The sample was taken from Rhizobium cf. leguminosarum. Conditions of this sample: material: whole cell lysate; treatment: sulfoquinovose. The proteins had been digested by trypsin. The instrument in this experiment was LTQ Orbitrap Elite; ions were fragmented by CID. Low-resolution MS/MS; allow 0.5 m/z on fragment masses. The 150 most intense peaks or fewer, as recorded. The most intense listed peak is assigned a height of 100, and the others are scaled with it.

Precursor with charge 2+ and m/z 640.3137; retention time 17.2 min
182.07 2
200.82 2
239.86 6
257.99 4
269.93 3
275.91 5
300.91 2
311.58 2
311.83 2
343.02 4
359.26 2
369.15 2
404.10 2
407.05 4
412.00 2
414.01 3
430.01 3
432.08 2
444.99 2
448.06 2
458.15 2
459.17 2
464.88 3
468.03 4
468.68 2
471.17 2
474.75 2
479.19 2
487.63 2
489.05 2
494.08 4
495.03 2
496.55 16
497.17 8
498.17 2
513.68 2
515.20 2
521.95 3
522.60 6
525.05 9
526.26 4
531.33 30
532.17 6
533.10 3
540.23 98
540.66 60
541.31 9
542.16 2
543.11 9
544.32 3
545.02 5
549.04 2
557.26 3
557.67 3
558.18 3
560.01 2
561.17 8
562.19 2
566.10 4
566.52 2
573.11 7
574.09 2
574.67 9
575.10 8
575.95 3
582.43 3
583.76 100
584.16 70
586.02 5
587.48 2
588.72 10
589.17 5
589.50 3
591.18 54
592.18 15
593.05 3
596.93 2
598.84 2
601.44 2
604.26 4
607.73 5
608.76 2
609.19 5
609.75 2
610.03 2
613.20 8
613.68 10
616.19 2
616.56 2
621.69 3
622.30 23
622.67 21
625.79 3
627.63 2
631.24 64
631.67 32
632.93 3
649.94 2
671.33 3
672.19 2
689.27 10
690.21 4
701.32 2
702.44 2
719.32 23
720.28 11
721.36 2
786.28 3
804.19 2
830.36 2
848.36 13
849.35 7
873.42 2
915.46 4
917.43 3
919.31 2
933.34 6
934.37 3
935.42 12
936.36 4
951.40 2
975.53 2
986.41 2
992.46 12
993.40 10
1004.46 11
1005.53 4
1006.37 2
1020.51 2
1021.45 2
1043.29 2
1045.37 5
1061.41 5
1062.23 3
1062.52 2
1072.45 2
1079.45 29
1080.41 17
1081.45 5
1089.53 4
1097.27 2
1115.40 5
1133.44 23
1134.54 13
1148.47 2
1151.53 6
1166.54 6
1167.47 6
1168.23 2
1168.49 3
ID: ISSGSEKPSMEK (65%) or LSSGSEKPSMEK (30%)
Mass alone cannot separate the I and L versions.
Fragment annotation, assuming the first:
m/z 407.05: y3
m/z 494.08: y4
m/z 495.03: y4 13C
m/z 497.17: y9++
m/z 531.33: y10-H2O++
m/z 540.23: y10++
m/z 543.11: b6-H2O
m/z 561.17: b6
m/z 562.19: b6 13C
m/z 574.67: y11-H2O++
m/z 583.76: y11++
m/z 591.18: y5
m/z 592.18: y5 13C
m/z 631.24: precursor-H2O++
m/z 671.33: b7-H2O
m/z 689.27: b7
m/z 690.21: b7 13C
m/z 719.32: y6
m/z 720.28: y6 13C
m/z 786.28: b8
m/z 830.36: y7-H2O
m/z 848.36: y7
m/z 849.35: y7 13C
m/z 873.42: b9
m/z 917.43: y8-H2O
m/z 935.42: y8
m/z 936.36: y8 13C
m/z 992.46: y9
m/z 993.40: y9 13C
m/z 1004.46: b10
m/z 1005.53: b10 13C
m/z 1061.41: y10-H2O
m/z 1062.23: y10-H2O 13C
m/z 1079.45: y10
m/z 1080.41: y10 13C
m/z 1115.40: b11-H2O
m/z 1133.44: b11
m/z 1134.54: b11 13C
m/z 1166.54: y11